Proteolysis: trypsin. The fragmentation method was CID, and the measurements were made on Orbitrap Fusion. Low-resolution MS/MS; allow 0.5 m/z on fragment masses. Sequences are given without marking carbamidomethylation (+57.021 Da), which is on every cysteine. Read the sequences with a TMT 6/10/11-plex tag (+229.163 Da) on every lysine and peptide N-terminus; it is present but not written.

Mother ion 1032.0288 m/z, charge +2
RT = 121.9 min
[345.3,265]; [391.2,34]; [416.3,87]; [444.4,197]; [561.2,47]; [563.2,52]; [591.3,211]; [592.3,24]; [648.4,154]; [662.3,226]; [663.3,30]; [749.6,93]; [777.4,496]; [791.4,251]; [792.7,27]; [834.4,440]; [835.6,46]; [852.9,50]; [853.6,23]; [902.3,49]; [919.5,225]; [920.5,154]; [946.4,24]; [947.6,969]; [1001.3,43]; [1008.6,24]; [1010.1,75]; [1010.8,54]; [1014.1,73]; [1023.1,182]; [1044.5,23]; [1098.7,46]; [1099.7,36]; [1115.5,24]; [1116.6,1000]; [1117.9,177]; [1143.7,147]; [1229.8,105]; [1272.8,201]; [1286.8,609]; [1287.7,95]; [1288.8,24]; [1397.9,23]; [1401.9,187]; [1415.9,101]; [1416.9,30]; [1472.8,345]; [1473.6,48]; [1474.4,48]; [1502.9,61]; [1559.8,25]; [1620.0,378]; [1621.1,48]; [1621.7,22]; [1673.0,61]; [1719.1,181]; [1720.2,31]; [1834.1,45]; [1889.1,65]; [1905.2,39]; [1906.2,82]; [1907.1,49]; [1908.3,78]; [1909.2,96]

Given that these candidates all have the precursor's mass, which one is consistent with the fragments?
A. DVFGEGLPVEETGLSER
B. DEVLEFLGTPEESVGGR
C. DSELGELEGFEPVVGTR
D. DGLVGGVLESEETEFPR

Candidate A: DVFGEGLPVEETGLSER. Matched b and y ions by option: 27 for A, 3 for B, 5 for C and 3 for D.

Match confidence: 0.99
Explained peaks: {"391.2": "y(3)+", "561.2": "y(5)+", "662.3": "y(6)+", "791.4": "y(7)+", "1116.6": "y(10)+", "1229.8": "y(11)+", "1286.8": "y(12)+", "1415.9": "y(13)+", "1472.8": "y(14)+", "1620.0": "y(15)+", "1719.1": "y(16)+", "345.3": "b(1)+", "444.4": "b(2)+", "591.3": "b(3)+", "648.4": "b(4)+", "777.4": "b(5)+", "834.4": "b(6)+", "947.6": "b(7)+", "1044.5": "b(8)+", "1143.7": "b(9)+", "1272.8": "b(10)+", "1401.9": "b(11)+", "1502.9": "b(12)+", "1559.8": "b(13)+", "1673.0": "b(14)+", "1889.1": "b(16)+", "1098.7": "y(10)-H2O+", "1397.9": "y(13)-H2O+", "416.3": "a(2)+", "749.6": "a(5)+", "919.5": "a(7)+", "1023.1": "precursor-H2O++", "592.3": "b(3)+ 13C", "663.3": "y(6)+ 13C", "1287.7": "y(12)+ 13C", "1416.9": "y(13)+ 13C", "1621.1": "y(15)+ 13C", "1720.2": "y(16)+ 13C"}